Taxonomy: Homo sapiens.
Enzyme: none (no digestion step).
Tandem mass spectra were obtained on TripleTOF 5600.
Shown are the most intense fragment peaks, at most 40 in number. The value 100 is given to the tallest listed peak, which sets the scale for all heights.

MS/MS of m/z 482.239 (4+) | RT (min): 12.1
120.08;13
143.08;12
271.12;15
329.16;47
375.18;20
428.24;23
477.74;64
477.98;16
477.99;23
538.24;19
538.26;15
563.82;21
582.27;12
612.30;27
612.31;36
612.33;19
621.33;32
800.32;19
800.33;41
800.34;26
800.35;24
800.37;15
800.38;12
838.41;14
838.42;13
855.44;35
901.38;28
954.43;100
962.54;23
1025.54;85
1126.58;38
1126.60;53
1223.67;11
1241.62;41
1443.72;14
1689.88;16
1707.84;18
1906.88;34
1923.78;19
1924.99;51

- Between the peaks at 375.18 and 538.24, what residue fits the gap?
  Taking the difference yields 163.06, in agreement with tyrosine (Y), residue mass 163.06.

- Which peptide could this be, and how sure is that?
  SMRYFDTAVSRPGRGEP (confidence 99%)

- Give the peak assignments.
  y6 612.31
y8 855.44
y10 1025.54
y11 1126.60
y12 1241.62
y15 1707.84
b3 375.18
b4 538.24
b6 800.34
b7 901.38
y8-NH3 838.41
y15-H2O 1689.88
b8-H2O 954.43
prec-H2O(4+) 477.74
prec-NH3(4+) 477.98
prec-H2O(4+) isotope 477.99

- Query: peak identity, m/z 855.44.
  m/z 855.44, ion y8, the last 8 residues (SRPGRGEP), charge 1+.

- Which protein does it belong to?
  HLA class I histocompatibility antigen, C alpha chain (HLA-C, P10321), residues 28 to 44.